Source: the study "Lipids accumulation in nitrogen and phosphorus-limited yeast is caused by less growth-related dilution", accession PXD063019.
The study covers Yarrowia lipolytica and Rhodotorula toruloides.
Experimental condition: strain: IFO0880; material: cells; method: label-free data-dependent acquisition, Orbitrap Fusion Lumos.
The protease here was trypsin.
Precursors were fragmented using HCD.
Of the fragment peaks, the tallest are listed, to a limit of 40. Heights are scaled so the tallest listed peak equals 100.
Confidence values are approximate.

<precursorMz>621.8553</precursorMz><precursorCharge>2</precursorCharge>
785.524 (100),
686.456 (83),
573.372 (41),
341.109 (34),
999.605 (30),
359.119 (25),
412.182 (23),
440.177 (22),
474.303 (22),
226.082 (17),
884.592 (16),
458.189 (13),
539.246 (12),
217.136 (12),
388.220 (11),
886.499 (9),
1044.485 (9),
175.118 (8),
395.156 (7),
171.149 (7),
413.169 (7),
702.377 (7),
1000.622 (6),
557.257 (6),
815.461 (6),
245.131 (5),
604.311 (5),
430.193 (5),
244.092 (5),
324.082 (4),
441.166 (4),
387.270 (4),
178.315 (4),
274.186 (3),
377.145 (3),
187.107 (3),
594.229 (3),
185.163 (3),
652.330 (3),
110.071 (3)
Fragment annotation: [(175.118, "y1"), (187.107, "VS internal"), (226.082, "b2-H2O"), (244.092, "b2"), (274.186, "y2"), (341.109, "b3-H2O"), (359.119, "b3"), (387.270, "y3"), (430.193, "a4"), (440.177, "b4-H2O"), (441.166, "b4-NH3"), (458.189, "b4"), (474.303, "y4"), (539.246, "b5-H2O"), (557.257, "b5"), (573.372, "y5"), (652.330, "b6-H2O"), (686.456, "y6"), (785.524, "y7"), (884.592, "y8")]
Candidate sequences: {"ENDVVIVSLVR": 0.99}
Precursor mass error: -1.5 ppm | Explained intensity: 72% | Precursor neutral mass: 1241.696 Da | Order not fixed by the main ion series: E1-N2